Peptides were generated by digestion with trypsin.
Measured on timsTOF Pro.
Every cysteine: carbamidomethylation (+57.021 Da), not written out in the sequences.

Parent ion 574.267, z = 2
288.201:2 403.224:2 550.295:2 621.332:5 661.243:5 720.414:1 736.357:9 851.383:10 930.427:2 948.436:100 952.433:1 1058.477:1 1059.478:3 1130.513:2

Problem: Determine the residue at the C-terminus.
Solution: Arginine [R].

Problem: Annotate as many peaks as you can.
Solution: 288.201 [y2 +IR]; 403.224 [y3 +D]; 550.295 [y4 +F]; 621.332 [y5 +A]; 736.357 [y6 +D]; 851.383 [y7 +D]; 948.436 [y8 +P]; 930.427 [y8-H2O]; 1058.477 [y9-H2O]; 661.243 [int PDDAFD]

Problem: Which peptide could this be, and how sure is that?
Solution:
- AQPDDAFDIR (99%)

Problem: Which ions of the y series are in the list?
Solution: y2, y3, y4, y5, y6, y7 and y8.

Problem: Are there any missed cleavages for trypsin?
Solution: Zero missed sites.

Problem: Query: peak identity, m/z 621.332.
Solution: m/z: 621.332 | Ion: y5 | Description: the last 5 residues (AFDIR), charge 1+

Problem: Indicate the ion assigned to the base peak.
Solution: At m/z 948.436 the ion is y8, which denotes the last 8 residues (PDDAFDIR), charge 1+.